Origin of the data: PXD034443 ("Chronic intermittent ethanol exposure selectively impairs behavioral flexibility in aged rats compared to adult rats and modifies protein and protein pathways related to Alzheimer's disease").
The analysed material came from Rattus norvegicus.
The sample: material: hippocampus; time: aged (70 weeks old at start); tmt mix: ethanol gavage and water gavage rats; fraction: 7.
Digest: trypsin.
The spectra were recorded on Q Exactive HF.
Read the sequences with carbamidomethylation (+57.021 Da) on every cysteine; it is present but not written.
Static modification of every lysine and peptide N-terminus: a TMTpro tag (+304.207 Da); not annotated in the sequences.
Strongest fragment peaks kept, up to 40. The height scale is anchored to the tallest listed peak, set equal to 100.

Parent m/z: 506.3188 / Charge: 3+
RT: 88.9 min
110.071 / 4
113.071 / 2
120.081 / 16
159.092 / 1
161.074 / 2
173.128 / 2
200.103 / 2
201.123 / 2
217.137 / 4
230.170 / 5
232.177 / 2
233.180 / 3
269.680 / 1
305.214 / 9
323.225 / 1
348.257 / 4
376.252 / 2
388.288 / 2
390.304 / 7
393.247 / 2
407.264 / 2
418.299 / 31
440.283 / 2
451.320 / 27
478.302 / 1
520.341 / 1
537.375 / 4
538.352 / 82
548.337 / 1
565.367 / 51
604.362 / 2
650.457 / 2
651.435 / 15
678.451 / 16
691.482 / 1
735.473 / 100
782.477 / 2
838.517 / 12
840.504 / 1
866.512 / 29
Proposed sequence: LFIGMISK, 99%
Formula: C59[13C]14H123N11[15N]4O16S
Error: +0.1 ppm
Cleavages seen: 7 of 7
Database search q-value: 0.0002
Measured neutral mass: 1515.935 Da
Assigned peaks: y1 = 451.320; y2 = 538.352; y2^2 = 269.680; y3 = 651.435; y4 = 782.477; b1 = 418.299; b2 = 565.367; b3 = 678.451; b4 = 735.473; b5 = 866.512; y2-H2O = 520.341; a1 = 390.304; a2 = 537.375; a3 = 650.457; a5 = 838.517; int. IS-CO = 173.128; int. IS = 201.123; immonium F = 120.081; intact tag = 305.214